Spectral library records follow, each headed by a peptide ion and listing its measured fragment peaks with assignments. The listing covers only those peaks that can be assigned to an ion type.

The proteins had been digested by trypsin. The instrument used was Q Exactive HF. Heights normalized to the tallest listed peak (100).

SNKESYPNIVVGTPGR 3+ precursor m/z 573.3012
127.087   6% (internal-PG-28)
136.076   41% (imm(Y))
155.082   9% (internal-PG)
158.093   12% (y1-17)
171.113   6% (internal-TP-28)
171.149   9% (internal-VV-28)
175.119   45% (y1)
181.097   9% (internal-TP-18)
199.106   4% (internal-TP)
199.145   5% (internal-VV)
200.139   9% (internal-NI-28)
202.083   6% (b2)
212.103   36% (internal-PN)
228.134   5% (internal-NI)
312.165   45% (b3-18)
325.187   15% (internal-PNI)
329.193   21% (y3)
354.176   13% (internal-NKE-18)
372.188   6% (internal-NKE)
430.240   5% (y4)
441.209   5% (b4-18)
459.223   6% (b4)
469.248   13% (y5-18)
487.262   72% (y5)
508.243   6% (b9-18(2+))
546.257   5% (b5)
568.320   10% (y6-18)
586.330   100% (y6)
667.389   6% (y7-18)
681.323   5% (a6)
685.398   47% (y7)
691.307   10% (b6-18)
692.294   9% (b6-17)
709.314   20% (b6)
920.411   21% (b8)
1033.487   5% (b9)
Conf.: 99%

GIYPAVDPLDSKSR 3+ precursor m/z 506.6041
136.076   100% (imm(Y))
141.102   30% (internal-PA-28)
143.118   27% (a2)
169.097   41% (internal-PA)
171.113   12% (b2)
175.119   9% (y1)
262.149   9% (y2)
268.165   10% (internal-PAV)
383.192   19% (internal-PAVD)
401.723   8% (y7(2+))
477.278   24% (y4)
592.302   20% (y5)
705.388   6% (y6)
802.440   55% (y7)
917.468   11% (y8)
1016.538   6% (y9)
Conf.: 99%

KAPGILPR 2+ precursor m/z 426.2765
158.092   19% (y1-17)
169.097   19% (b4-17(2+))
175.119   82% (y1)
183.113   32% (b2-17)
184.114   11% (b2-17 isotope)
200.139   11% (b2)
255.145   48% (y2-17)
272.170   28% (y2)
385.257   15% (y3)
498.340   13% (y4)
555.360   72% (y5)
652.417   100% (y6)
723.447   16% (y7)
Conf.: 99%